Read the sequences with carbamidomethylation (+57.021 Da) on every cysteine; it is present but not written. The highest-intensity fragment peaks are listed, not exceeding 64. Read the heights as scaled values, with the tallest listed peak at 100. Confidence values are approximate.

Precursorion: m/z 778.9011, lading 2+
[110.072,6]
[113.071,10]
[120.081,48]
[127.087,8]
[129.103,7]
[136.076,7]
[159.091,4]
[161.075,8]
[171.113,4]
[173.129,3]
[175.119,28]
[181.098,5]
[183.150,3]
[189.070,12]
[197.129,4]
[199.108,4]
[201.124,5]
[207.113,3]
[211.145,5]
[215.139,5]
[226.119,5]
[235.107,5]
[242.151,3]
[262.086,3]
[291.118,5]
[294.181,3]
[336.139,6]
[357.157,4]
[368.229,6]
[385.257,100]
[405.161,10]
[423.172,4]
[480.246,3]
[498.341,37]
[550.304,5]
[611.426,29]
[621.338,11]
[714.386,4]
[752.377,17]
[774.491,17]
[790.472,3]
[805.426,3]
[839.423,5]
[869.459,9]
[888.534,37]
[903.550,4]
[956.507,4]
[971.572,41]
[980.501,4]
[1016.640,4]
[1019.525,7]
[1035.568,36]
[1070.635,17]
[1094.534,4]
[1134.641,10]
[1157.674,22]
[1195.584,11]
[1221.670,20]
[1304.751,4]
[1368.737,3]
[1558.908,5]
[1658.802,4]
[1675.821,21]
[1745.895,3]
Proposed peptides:
  GMFSVM[Oxidation]NYLLPLR (confident)
PTMs: oxidation on M6
Calculated mass: 1555.7891 Da
Residues the ladder does not order: G1-M2, P11-L12
Identified fragments: 120.081 imm F | 136.076 imm Y | 161.075 a2+ | 175.119 y1+ | 183.150 int LP-CO | 189.070 b2+ | 207.113 int FS-CO | 211.145 int LP | 235.107 int FS | 262.086 int M[Oxidation]N | 336.139 b3+ | 368.229 y3-NH3+ | 385.257 y3+ | 405.161 b4-H2O+ | 423.172 b4+ | 498.341 y4+ | 611.426 y5+ | 774.491 y6+ | 888.534 y7+ | 971.572 y8-CH4SO+ | 1035.568 y8+ | 1070.635 y9-CH4SO+ | 1134.641 y9+ | 1157.674 y10-CH4SO+ | 1221.670 y10+ | 1368.737 y11+

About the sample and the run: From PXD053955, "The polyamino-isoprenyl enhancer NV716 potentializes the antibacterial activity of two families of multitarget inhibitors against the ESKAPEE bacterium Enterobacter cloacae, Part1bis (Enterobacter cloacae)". Species sampled: Enterobacter cloacae. Conditions of this sample: strain: ATCC 23355; material: cell lysate; extract: streptavidin enrichment of click-labelled proteins. The protease here was trypsin. These spectra were measured on Q Exactive Plus. The peak lists were processed by MaxQuant, which moves fragments of known charge to their 1+ m/z.